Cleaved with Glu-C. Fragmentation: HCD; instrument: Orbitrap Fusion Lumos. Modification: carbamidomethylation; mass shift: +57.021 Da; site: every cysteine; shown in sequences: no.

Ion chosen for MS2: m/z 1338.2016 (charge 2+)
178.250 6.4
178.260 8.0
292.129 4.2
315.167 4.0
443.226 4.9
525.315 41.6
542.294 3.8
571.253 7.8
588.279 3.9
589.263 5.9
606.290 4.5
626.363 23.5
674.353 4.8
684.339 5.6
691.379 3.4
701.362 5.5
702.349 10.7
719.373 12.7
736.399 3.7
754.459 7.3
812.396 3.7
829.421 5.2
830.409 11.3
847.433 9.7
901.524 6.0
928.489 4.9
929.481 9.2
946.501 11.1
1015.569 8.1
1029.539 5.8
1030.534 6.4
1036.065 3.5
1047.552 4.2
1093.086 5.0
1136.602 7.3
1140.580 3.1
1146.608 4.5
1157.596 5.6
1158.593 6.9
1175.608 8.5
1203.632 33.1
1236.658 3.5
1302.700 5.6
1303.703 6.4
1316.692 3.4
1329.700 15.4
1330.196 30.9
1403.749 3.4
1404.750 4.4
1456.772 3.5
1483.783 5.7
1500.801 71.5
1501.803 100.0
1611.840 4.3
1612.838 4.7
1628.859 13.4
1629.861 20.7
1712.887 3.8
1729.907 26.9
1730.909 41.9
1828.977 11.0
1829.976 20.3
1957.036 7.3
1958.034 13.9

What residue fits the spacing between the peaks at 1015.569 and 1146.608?
With a residue mass of 131.040, methionine (M) matches the gap of 131.039.

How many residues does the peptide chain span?
25 amino acid residues.

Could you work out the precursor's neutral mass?
It comes to 2674.389 Da, via (m/z − 1.00728) × 2.

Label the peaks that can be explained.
{"y5": 525.315, "y6": 626.363, "y7": 754.459, "y8": 901.524, "y9": 1015.569, "y10": 1146.608, "y11": 1203.632, "y12": 1302.700, "y13": 1403.749, "y14": 1500.801, "y15": 1628.859, "y16": 1729.907, "y17": 1828.977, "y18": 1957.036, "b3": 292.129, "b6": 606.290, "b7": 719.373, "b8": 847.433, "b9": 946.501, "b10": 1047.552, "b11": 1175.608, "y14-NH3": 1483.783, "y15-NH3": 1611.840, "y16-NH3": 1712.887, "b6-H2O": 588.279, "b6-NH3": 589.263, "b7-H2O": 701.362, "b7-NH3": 702.349, "b8-H2O": 829.421, "b8-NH3": 830.409, "b9-H2O": 928.489, "b9-NH3": 929.481, "b10-H2O": 1029.539, "b11-H2O": 1157.596, "a7": 691.379, "p-NH3(2+)": 1329.700, "internal LSN": 315.167, "internal SNLQ": 443.226, "b10-H2O+i": 1030.534, "b11-H2O+i": 1158.593, "y12+i": 1303.703, "p-NH3(2+)+i": 1330.196, "y13+i": 1404.750, "y14+i": 1501.803, "y15-NH3+i": 1612.838, "y15+i": 1629.861, "y16+i": 1730.909, "y17+i": 1829.976, "y18+i": 1958.034}

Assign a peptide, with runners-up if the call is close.
FGSLSNLQVTQPTVGMNFKTPRGPV (very high)

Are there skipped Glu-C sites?
No.

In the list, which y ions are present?
y5, y6, y7, y8, y9, y10, y11, y12, y13, y14, y15, y16, y17 and y18.

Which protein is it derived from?
Small ribosomal subunit protein eS17 (RPS17, P08708), residues 111 to 135.